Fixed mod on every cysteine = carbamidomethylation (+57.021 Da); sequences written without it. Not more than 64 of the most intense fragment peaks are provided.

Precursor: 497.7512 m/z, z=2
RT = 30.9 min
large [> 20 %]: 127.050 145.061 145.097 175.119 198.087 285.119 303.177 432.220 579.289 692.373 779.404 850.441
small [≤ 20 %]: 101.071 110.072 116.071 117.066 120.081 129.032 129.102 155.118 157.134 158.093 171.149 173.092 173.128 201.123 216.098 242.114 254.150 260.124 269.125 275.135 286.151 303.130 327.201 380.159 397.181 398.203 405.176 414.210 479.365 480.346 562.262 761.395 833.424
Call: [Carbamyl]-TASLFEQR
Match confidence: probable, 90%
Elemental formula: C42H67N13O15
Monoisotopic mass: 993.4880 Da
Precursor error: -0.1 ppm
Explained intensity: 78%
Source protein: Myoferlin (Myof, Q69ZN7)
Residues: 1924-1931
Species: Mus musculus
Observed mass: 993.488 Da
Order taken from the database: none
Explained peaks: imm(Q) at 101.071, a1 at 117.066, imm(F) at 120.081, b1 at 145.061, y1-NH3 at 158.093, int. SL-CO at 173.128, y1 at 175.119, b2-H2O at 198.087, int. SL at 201.123, b2 at 216.098, a3 at 275.135, b3-H2O at 285.119, y2-NH3 at 286.151, b3 at 303.130, y2 at 303.177, b4-H2O at 398.203, int. FEQ at 405.176, y3-H2O at 414.210, y3 at 432.220, y4-NH3 at 562.262, y4 at 579.289, y5 at 692.373, y6-H2O at 761.395, y6 at 779.404, y7 at 850.441

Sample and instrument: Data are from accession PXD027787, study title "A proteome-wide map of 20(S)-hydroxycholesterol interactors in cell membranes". The analysed material came from Mus musculus. Conditions of this sample: strain: NIH3T3; material: cell lysate; extract: biotinylated 20(S)-hydroxycholesterol probe pulldown. Proteins were digested with trypsin. Peptide fragmentation: HCD.